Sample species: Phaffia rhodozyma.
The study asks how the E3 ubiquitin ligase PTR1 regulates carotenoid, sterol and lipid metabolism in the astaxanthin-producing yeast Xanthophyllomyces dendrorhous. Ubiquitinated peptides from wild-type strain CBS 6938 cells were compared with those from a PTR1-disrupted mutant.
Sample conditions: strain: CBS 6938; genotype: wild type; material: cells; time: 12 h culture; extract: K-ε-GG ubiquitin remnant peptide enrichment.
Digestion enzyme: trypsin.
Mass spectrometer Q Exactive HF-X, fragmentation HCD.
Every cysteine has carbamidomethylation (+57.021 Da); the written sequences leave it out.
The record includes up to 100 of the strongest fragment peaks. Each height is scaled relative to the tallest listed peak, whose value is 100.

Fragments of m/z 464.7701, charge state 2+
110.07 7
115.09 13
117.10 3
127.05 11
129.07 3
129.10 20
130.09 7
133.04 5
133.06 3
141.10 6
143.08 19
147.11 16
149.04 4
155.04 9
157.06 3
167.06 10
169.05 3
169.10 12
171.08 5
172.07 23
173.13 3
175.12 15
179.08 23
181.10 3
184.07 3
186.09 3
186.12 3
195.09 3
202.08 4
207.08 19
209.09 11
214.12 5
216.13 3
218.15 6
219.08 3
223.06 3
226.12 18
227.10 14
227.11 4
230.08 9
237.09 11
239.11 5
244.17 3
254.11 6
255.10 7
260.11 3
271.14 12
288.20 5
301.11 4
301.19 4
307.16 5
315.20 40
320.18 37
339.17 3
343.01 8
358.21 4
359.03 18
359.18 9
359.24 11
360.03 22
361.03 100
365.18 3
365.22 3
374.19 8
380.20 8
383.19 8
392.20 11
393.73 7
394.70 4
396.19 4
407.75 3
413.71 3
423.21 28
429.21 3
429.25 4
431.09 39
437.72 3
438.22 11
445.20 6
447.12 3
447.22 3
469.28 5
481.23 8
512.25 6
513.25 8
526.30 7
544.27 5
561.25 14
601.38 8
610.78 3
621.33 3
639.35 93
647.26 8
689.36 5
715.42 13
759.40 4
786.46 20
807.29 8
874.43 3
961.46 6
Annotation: 175.12 y1 | 288.20 y2 | 359.24 y3 | 601.38 y4 | 715.42 y5 | 358.21 y5(2+) | 786.46 y6 | 393.73 y6(2+) | 429.25 y7(2+) | 143.08 b2 | 214.12 b3 | 115.09 a2 | 186.12 a3
Interpretation: AAANK[GG]AIR
P(correct): 90%
Modifications: a diglycine remnant of ubiquitin on K5; Elemental formula: C38H69N15O12; Share of listed intensity explained: 12%; Bond coverage: 7 of 7; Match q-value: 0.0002; Source protein: 40S ribosomal protein S6 (A0A0F7SYU1); Position in protein: 223-230